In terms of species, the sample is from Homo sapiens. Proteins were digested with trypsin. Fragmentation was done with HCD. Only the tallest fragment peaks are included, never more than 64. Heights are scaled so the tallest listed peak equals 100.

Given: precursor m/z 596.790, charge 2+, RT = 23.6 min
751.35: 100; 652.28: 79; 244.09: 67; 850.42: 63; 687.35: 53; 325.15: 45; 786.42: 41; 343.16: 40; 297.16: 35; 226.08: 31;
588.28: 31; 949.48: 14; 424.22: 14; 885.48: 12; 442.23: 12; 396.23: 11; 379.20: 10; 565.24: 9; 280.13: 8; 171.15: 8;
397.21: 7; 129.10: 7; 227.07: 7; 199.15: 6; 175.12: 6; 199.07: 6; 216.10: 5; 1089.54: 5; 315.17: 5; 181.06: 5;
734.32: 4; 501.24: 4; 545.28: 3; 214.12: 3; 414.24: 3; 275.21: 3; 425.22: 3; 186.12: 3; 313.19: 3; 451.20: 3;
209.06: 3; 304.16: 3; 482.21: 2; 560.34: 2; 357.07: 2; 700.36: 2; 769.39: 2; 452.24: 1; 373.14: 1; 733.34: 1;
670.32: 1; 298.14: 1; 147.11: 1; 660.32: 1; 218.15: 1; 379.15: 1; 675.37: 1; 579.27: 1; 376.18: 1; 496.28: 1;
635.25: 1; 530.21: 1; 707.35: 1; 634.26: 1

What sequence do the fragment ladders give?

Precursor m/z = 596.790, charge = 2+, neutral mass = 1191.565 Da.

The y ladder begins at 19.018 (water plus a proton) and is read from the C-terminus:
y1 175.12: +156.10 = R
y2 304.16: +129.04 = E
y3 451.20: +147.04 = M(+15.99)
y4 565.24: +114.04 = N
y5 652.28: +87.04 = S
y6 751.35: +99.07 = V
y7 850.42: +99.07 = V
y8 949.48: +99.06 = V
Interval from the last y ion to the full peptide (MH+): 243.09 = a gap that could be D + Q, or E + N, or G + W

b ladder as read from the N-terminus, with a proton (1.007) as the base:
b2 244.09: +243.08 = a gap that could be D + Q, or E + N, or G + W
b3 343.16: +99.07 = V
b4 442.23: +99.07 = V

The steps fix <gap 243.08>VVVSNM(+15.99)ER, where a mass stands for residues that they leave open.

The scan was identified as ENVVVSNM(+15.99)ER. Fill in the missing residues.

243.08 Da is EN, whose residues add up to 243.086.
Its calculated mass is 1191.555 Da, and the precursor gives 1191.565.

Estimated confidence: very strong, 99%
Peak labels:
ion	m/z
internal VV-CO	171.15
y1	175.12
internal NV-CO	186.12
internal VV	199.15
internal NV	214.12
a2	216.10
b2-H2O	226.08
b2-NH3	227.07
b2	244.09
y2	304.16
internal NVV	313.19
a3	315.17
b3-H2O	325.15
b3	343.16
y6++	376.18
a4	414.24
b4-H2O	424.22
b4	442.23
y3	451.20
y4-CH4SO	501.24
y4	565.24
parent-NH3++	588.28
y5-H2O	634.26
y5-NH3	635.25
y5	652.28
y6-CH4SO	687.35
y6-H2O	733.34
y6-NH3	734.32
y6	751.35
y7-CH4SO	786.42
y7	850.42
y8-CH4SO	885.48
y8	949.48